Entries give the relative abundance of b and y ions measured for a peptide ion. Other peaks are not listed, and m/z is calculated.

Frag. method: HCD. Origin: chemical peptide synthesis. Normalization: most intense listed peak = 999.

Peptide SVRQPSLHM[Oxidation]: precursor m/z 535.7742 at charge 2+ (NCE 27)
166.053, 428 y1 / 303.112, 428 y2 / 343.209, 48 b3 / 416.196, 48 y3 / 453.251, 999 b8^2 / 471.267, 95 b4 / 503.228, 143 y4 / 600.281, 95 y5
655.352, 95 b6 / 768.436, 951 b7 / 884.441, 48 y7 / 905.495, 238 b8

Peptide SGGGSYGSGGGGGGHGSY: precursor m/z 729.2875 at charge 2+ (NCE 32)
145.061, 190 b2 / 182.081, 110 y1 / 202.082, 190 b3 / 259.104, 290 b4 / 269.113, 50 y2 / 326.135, 30 y3 / 346.136, 200 b5 / 403.165, 60 y10^2
463.194, 450 y4 / 475.192, 30 y12^2 / 509.199, 90 b6 / 520.215, 200 y5 / 556.723, 60 y13^2 / 566.221, 60 b7 / 566.724, 30 b15^2 / 577.237, 160 y6
595.234, 30 b16^2 / 600.239, 30 y14^2 / 628.750, 30 y15^2 / 634.258, 200 y7 / 638.750, 20 b17^2 / 653.253, 40 b8 / 657.261, 40 y16^2 / 685.771, 10 y17^2
691.279, 260 y8 / 710.274, 20 b9 / 748.301, 440 y9 / 805.322, 539 y10 / 892.354, 919 y11 / 949.376, 999 y12 / 1112.439, 310 y13 / 1132.440, 20 b15
1199.471, 140 y14 / 1256.493, 40 y15 / 1313.514, 40 y16

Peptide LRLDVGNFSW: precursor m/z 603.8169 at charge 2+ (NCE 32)
205.097, 769 y1 / 270.192, 50 b2 / 292.129, 669 y2 / 327.700, 10 b6^2 / 383.277, 20 b3 / 384.722, 50 b7^2 / 439.198, 20 y3 / 458.256, 90 b8^2
498.303, 300 b4 / 501.772, 40 b9^2 / 597.372, 190 b5 / 654.393, 150 b6 / 768.436, 999 b7 / 915.505, 509 b8 / 1002.537, 589 b9

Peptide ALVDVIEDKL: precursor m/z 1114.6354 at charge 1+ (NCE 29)
185.128, 160 b2 / 260.197, 130 y2 / 284.197, 130 b3 / 375.224, 140 y3 / 399.224, 849 b4 / 498.292, 999 b5 / 504.266, 310 y4 / 611.376, 340 b6
617.350, 390 y5 / 716.419, 240 y6 / 740.419, 190 b7 / 831.446, 170 y7 / 855.446, 180 b8 / 930.514, 70 y8 / 983.541, 120 b9

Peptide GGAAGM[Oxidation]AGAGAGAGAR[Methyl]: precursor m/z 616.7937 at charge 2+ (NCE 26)
186.087, 130 b3 / 257.124, 120 b4 / 314.146, 120 b5 / 317.193, 170 y3 / 445.252, 250 y5 / 460.224, 110 y11^2 / 461.181, 230 b6 / 488.735, 170 y12^2
524.254, 190 y13^2 / 532.218, 260 b7 / 573.310, 619 y7 / 644.347, 190 y8 / 701.369, 999 y9 / 772.406, 669 y10 / 919.441, 180 y11 / 976.463, 350 y12

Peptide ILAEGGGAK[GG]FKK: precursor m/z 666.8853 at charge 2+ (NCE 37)
147.113, 100 y1 / 227.175, 879 b2 / 275.208, 90 y2 / 298.213, 200 b3 / 396.740, 50 y6^2 / 422.276, 140 y3 / 425.251, 80 y7^2 / 453.761, 230 y8^2
518.283, 160 y9^2 / 553.801, 260 y10^2 / 610.343, 110 y11^2 / 664.414, 160 y4 / 735.451, 70 y5 / 792.473, 160 y6 / 849.494, 240 y7 / 906.516, 999 y8
1035.558, 460 y9 / 1106.595, 989 y10 / 1219.679, 120 y11

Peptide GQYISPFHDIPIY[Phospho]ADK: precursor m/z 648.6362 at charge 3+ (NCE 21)
147.113, 10 y1 / 186.087, 270 b2 / 349.151, 120 b3 / 393.675, 70 y6^2 / 462.235, 30 b4 / 523.241, 10 b9^2 / 549.267, 10 b5 / 579.783, 30 b10^2
698.321, 100 y11^2 / 741.837, 350 y12^2 / 786.343, 90 y6 / 798.379, 390 y13^2 / 879.911, 999 y14^2 / 1158.558, 20 b10

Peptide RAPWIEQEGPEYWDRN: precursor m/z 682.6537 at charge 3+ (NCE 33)
133.061, 290 y1 / 228.146, 100 b2 / 256.142, 70 b4^2 / 289.162, 280 y2 / 312.684, 90 b5^2 / 377.206, 100 b6^2 / 404.189, 270 y3 / 490.217, 350 y7^2
505.756, 140 b8^2 / 511.278, 779 b4 / 518.728, 60 y8^2 / 590.268, 659 y4 / 624.362, 999 b5 / 753.331, 519 y5 / 753.404, 410 b6 / 881.463, 330 b7
882.374, 250 y6 / 979.427, 519 y7 / 1010.505, 330 b8 / 1036.448, 709 y8 / 1067.527, 410 b9 / 1165.491, 240 y9

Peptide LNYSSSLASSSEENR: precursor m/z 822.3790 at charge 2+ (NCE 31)
175.119, 100 y1 / 228.134, 599 b2 / 289.162, 80 y2 / 391.198, 190 b3 / 478.230, 30 b4 / 547.247, 40 y4 / 634.279, 120 y5 / 708.815, 40 y13^2
721.311, 180 y6 / 765.378, 30 b7 / 808.343, 639 y7 / 879.380, 999 y8 / 992.464, 390 y9 / 1079.496, 410 y10 / 1166.528, 460 y11 / 1253.560, 509 y12
1416.624, 150 y13

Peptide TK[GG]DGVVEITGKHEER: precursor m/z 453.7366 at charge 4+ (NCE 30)
175.119, 210 y1 / 230.114, 30 b3^2 / 285.635, 190 y4^2 / 304.162, 280 y2 / 308.158, 20 b5^2 / 323.842, 10 y8^3 / 344.193, 80 b2 / 349.683, 100 y5^2
378.193, 290 y6^2 / 399.879, 20 y10^3 / 428.717, 999 y7^2 / 433.204, 240 y3 / 459.220, 80 b3 / 485.259, 460 y8^2 / 516.241, 80 b4 / 529.280, 20 b9^2
549.781, 509 y9^2 / 570.263, 799 y4 / 599.315, 190 y10^2 / 615.310, 599 b5 / 677.360, 10 y12^2 / 698.358, 100 y5 / 714.378, 110 b6 / 734.873, 20 y13^2
755.379, 350 y6 / 843.421, 40 b7 / 856.427, 410 y7

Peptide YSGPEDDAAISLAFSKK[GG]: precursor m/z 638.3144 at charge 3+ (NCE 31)
251.103, 100 b2 / 261.156, 160 y1 / 312.179, 30 y4^2 / 347.698, 30 y5^2 / 389.251, 220 y2 / 404.240, 30 y6^2 / 447.756, 20 y7^2 / 476.283, 430 y3
534.219, 30 b5 / 623.351, 829 y4 / 649.246, 30 b6 / 694.388, 999 y5 / 764.273, 90 b7 / 803.410, 80 y14^2 / 807.472, 240 y6 / 831.920, 80 y15^2
835.310, 170 b8 / 875.436, 40 y16^2 / 894.504, 549 y7 / 906.348, 490 b9 / 1007.588, 90 y8 / 1019.432, 70 b10 / 1078.625, 30 y9 / 1106.464, 80 b11
1149.663, 20 y10

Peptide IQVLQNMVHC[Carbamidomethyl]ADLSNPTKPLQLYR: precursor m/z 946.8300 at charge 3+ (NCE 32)
175.119, 200 y1 / 242.150, 999 b2 / 338.182, 36 y2 / 341.218, 509 b3 / 451.266, 91 y3 / 454.302, 54 b4 / 459.282, 36 y7^2 / 558.332, 145 y9^2
579.325, 36 y4 / 615.354, 36 y10^2 / 658.870, 18 y11^2 / 692.409, 36 y5 / 705.337, 54 b12^2 / 715.412, 36 y12^2 / 789.462, 944 y6 / 888.459, 73 y15^2
917.557, 91 y7 / 956.989, 182 y16^2 / 961.467, 18 b17^2 / 1006.523, 73 y17^2 / 1018.604, 91 y8 / 1072.043, 54 y18^2 / 1115.657, 327 y9 / 1129.064, 91 y19^2
1130.583, 54 b20^2 / 1193.094, 54 y20^2 / 1194.612, 91 b21^2 / 1229.700, 91 y10 / 1249.636, 73 y21^2 / 1251.154, 91 b22^2 / 1299.170, 73 y22^2 / 1316.732, 91 y11
1409.666, 54 b12 / 1429.816, 73 y12 / 1544.843, 36 y13 / 1615.880, 54 y14 / 1723.825, 18 b15 / 1775.911, 36 y15

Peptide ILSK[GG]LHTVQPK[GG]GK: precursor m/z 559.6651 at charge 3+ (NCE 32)
147.113, 40 y1 / 204.134, 100 y2 / 227.175, 140 b2 / 446.272, 50 y3 / 504.783, 30 y8^2 / 543.325, 480 y4 / 556.345, 20 b4 / 561.325, 40 y9^2
671.383, 50 y5 / 682.394, 90 y10^2 / 725.910, 999 y11^2 / 770.452, 70 y6 / 782.452, 420 y12^2 / 871.500, 130 y7 / 1008.559, 110 y8 / 1121.643, 50 y9

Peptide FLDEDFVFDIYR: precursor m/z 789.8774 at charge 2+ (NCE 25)
175.119, 60 y1 / 261.160, 370 b2 / 338.182, 140 y2 / 376.187, 250 b3 / 451.266, 100 y3 / 505.229, 70 b4 / 566.293, 190 y4 / 620.256, 160 b5
659.801, 20 y10^2 / 713.362, 619 y5 / 716.343, 30 y11^2 / 767.325, 80 b6 / 812.430, 390 y6 / 866.393, 90 b7 / 959.499, 350 y7 / 1074.526, 380 y8
1203.568, 230 y9 / 1318.595, 999 y10 / 1431.679, 50 y11